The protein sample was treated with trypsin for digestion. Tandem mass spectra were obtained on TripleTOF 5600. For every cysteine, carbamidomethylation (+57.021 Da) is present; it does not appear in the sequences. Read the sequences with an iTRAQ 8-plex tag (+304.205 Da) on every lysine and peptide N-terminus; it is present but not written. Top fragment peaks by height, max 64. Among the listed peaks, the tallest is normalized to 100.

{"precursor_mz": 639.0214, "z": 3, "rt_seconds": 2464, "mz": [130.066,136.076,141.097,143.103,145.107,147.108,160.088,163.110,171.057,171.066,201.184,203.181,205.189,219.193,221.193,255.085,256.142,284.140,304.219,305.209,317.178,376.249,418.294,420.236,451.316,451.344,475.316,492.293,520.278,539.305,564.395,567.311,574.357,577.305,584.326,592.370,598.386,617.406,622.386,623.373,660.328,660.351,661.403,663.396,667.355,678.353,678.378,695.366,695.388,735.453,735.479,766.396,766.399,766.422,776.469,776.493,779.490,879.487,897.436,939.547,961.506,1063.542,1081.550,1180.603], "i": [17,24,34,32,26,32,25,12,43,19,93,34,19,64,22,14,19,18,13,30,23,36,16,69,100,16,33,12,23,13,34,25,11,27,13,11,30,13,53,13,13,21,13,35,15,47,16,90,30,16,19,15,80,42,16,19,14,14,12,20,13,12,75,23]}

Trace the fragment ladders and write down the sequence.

Given a precursor m/z of 639.0214 and a charge of 3+, the neutral mass equals 1914.042 Da.

y ions, from the C-terminus, starting at water plus a proton (19.018):
y1 451.316: +432.298 = K(+304.21)
y3 622.386: +171.070 = a gap that fits G + N (order open)
y4 735.479: +113.093 = L/I
Last y -> MH+ (whole peptide): 1179.57 = a gap, left open

Stepping through the b ions from the N-terminus, beginning from a proton (1.007):
b1 420.236: +419.229 = D with the terminal +304.21
b2 567.311: +147.075 = F
b3 695.366: +128.055 = Q
b4 766.399: +71.033 = A
b5 879.487: +113.088 = L/I
b7 1081.550: +202.063 = a gap that fits A + M, or D + S (order open)
b8 1180.603: +99.053 = V

Reading, N- to C-terminus: DFQAL{202.063}VL{171.070}K (unresolved stretches are given as masses). Each L may be isoleucine.

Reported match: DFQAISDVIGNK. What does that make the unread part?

202.063 = SD (calculated 202.059)
171.070 = GN (calculated 171.064)
Calculated mass 1914.067 Da; observed 1914.042 Da.

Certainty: fairly high, 90%
Assignments: [(420.236, "b1"), (451.316, "y1"), (539.305, "a2"), (567.311, "b2"), (622.386, "y3"), (678.353, "b3-NH3"), (695.366, "b3"), (735.479, "y4"), (766.399, "b4"), (879.487, "b5"), (1063.542, "b7-H2O"), (1081.550, "b7"), (1180.603, "b8")]